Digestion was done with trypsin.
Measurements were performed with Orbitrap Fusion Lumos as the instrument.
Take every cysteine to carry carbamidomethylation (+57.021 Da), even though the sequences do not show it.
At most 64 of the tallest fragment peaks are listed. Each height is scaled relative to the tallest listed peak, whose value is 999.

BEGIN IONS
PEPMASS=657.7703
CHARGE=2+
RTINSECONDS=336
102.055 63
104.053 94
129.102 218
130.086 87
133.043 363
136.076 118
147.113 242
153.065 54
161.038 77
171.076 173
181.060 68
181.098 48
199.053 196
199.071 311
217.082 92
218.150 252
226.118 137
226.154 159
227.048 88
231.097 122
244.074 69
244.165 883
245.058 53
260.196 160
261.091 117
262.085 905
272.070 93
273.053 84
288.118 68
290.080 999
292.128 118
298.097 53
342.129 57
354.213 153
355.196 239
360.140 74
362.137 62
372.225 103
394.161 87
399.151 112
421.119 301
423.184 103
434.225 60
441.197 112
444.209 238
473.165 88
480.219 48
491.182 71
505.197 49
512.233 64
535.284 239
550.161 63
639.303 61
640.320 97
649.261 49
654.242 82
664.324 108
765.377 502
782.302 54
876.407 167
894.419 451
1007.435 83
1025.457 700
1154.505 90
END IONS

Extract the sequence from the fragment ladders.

For precursor m/z 657.7703 and charge 2+: neutral mass 1313.526 Da.

y ladder as read from the C-terminus, with water plus a proton (19.018) as the base:
y1 147.113: +128.095 = K
y2 244.165: +97.052 = P
y3 372.225: +128.060 = Q
y4 535.284: +163.059 = Y
y5 664.324: +129.040 = E
y6 765.377: +101.053 = T
y7 894.419: +129.042 = E
y8 1025.457: +131.038 = M
y9 1154.505: +129.048 = E
Intact peptide (MH+) less the final y ion: 160.03 = C(+57.02)

From the N-terminus, the b series, with one proton (1.007) as its origin:
b2 290.080: +289.073 = a mass that would fit C(+57.02) + E
b3 421.119: +131.039 = M
b4 550.161: +129.042 = E

So the match is CEMETEYQPK, and its mass works out to 1313.527 Da.

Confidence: near certain
Marked peaks: Imm-E = 102.06, Imm-M = 104.05, y1-H2O = 129.10, y1-NH3 = 130.09, a1 = 133.04, Imm-Y = 136.08, y1 = 147.11, int QP = 226.12, y2-H2O = 226.15, int ET = 231.10, y2 = 244.17, int EM = 261.09, a2 = 262.09, b2-H2O = 272.07, b2 = 290.08, int YQ = 292.13, int ETE-H2O = 342.13, y3-H2O = 354.21, y3-NH3 = 355.20, int ETE = 360.14, int MET = 362.14, y3 = 372.23, int TEY = 394.16, b3 = 421.12, int EMET = 491.18, y4 = 535.28, b4 = 550.16, precursor-NH3++ = 649.26, y5 = 664.32, y6 = 765.38, y7-H2O = 876.41, y7 = 894.42, y8-H2O = 1007.44, y8 = 1025.46, y9 = 1154.51